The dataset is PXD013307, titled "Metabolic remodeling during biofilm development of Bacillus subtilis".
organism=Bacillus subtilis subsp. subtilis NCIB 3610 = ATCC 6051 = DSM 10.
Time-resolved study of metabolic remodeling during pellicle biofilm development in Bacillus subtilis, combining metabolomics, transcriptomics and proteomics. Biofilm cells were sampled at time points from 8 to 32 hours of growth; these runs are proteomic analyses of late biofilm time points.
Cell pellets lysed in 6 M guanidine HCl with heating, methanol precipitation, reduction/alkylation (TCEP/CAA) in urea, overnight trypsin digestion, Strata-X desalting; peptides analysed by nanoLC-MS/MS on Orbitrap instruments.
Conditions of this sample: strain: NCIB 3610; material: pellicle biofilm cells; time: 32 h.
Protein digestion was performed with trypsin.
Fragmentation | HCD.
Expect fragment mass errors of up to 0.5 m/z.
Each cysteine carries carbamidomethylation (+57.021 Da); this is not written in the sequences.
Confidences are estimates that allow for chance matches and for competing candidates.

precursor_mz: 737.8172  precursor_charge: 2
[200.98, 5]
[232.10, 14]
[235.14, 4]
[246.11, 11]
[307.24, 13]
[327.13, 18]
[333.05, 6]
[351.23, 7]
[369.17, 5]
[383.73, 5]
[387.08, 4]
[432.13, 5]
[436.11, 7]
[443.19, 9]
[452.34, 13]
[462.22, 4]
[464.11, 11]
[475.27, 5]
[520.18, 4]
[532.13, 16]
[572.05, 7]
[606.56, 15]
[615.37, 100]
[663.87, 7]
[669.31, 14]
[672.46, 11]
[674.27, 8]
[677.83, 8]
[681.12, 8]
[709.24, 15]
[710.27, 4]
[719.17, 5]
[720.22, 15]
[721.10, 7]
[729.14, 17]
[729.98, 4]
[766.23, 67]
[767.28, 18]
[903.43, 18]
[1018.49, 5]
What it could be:
  MNPNDHPHGGGEGR - 99%
Mods: none
Mass error: +2.1 ppm
Matched intensity: 64%
Backbone bonds with an ion: 9 of 13
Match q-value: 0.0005
Measured neutral mass: 1473.620 Da
Stretches of unproven order: P3-N4, G10-E12, G13-R14
Ions assigned: 232.10 -> y2, 475.27 -> y5, 532.13 -> y6, 669.31 -> y7, 766.23 -> y8, 383.73 -> y8++, 903.43 -> y9, 452.34 -> y9++, 1018.49 -> y10, 615.37 -> y12++, 672.46 -> y13++, 246.11 -> b2, 572.05 -> b5, 709.24 -> b6, 443.19 -> y9-H2O++, 710.27 -> b6 iso1, 767.28 -> y8 iso1